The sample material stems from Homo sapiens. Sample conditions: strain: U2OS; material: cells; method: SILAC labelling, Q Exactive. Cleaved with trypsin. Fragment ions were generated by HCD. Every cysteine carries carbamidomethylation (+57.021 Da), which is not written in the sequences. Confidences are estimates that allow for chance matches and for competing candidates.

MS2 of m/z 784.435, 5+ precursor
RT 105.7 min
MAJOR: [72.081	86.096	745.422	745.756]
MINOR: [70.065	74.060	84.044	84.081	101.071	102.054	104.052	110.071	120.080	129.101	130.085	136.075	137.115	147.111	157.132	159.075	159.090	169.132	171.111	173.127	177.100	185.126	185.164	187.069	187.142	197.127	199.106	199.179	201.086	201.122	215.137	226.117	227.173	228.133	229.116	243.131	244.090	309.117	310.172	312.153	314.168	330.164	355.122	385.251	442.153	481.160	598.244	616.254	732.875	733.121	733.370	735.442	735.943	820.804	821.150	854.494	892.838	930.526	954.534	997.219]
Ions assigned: 86.096 imm L/I, 745.756 y19+++ iso1, 72.081 imm V, 745.422 y19+++, 70.065 imm P, 136.075 imm Y, 735.943 y12++ iso1, 187.142 internal TI-CO, 735.442 y12++, 129.101 y1-H2O, 101.071 imm Q, 892.838 y23+++, 102.054 a1, 215.137 internal TI, 84.044 imm E-H2O, 201.122 internal SL, 820.804 y21+++, 355.122 b4-H2O, 243.131 internal LE, 199.179 internal LL-CO, 185.126 internal AL, 74.060 y1++, 173.127 internal SL-CO, 310.172 y2, 159.075 a2, 84.081 imm K-NH3, 854.494 y22+++, 187.069 b2, 312.153 internal LDT-H2O, 157.132 internal AL-CO, 147.111 y1, 598.244 b7-H2O, 229.116 internal LD, 930.526 y24+++, 227.173 internal LL, 616.254 b7, 330.164 internal LDT, 997.219 y26+++, 314.168 internal LEA, 130.085 y1-NH3, 442.153 b5-H2O, 171.111 internal PT-CO, 199.106 internal PT, 244.090 internal QD, 197.127 internal TI-H2O, 201.086 internal EA
Interpretation: EGN[+0.9840]ASGVSLLEALDTILPPTRPTDKPLRLPLQDVYK [moderate]; else EGNASGVSLLEALDTILPPTRPTDKPLRLPLQDVYK as its M+1 isotope [very low]
Either deamidation, or the instrument picked a heavier isotope.
Protein: Elongation factor 1-alpha 2 (EEF1A2, Q05639) | Residues: 220-255 | Protein's organism: Homo sapiens